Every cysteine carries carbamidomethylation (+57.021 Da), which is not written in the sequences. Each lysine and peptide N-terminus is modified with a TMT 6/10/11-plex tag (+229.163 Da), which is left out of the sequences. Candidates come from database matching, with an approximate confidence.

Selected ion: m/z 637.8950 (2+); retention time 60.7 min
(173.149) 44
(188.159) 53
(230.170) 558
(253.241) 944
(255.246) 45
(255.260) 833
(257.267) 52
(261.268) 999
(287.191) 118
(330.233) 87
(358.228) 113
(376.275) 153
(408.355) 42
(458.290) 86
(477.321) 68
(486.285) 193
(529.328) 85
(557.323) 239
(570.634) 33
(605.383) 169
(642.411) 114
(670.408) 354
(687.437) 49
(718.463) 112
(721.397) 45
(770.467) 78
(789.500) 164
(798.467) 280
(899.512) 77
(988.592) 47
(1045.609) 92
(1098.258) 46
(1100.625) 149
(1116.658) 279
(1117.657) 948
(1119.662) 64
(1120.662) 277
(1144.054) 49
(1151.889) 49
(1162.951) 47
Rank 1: GAQALQTK
Match confidence: very strong
Modifications: only the fixed ones | Calculated monoisotopic mass: 1273.7760 Da | Backbone bonds with an ion: 7 of 7 | From protein: Dynein heavy chain, axonemal (MGAL_10B002493, A0A8B6FN07) | Protein positions: 225-232 | Taxon: Mytilus galloprovincialis | Observed mass: 1273.775 Da | Order taken from the database: none
Annotated peaks:
376.275 y1
477.321 y2
605.383 y3
718.463 y4
789.500 y5
988.592 y7
287.191 b1
358.228 b2
486.285 b3
557.323 b4
670.408 b5
798.467 b6
899.512 b7
330.233 a2
458.290 a3
529.328 a4
642.411 a5
770.467 a6
230.170 whole tag

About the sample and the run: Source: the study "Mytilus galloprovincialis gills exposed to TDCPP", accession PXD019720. Species of origin: Mytilus galloprovincialis. enzyme=trypsin. Spectra were acquired on LTQ Orbitrap Elite.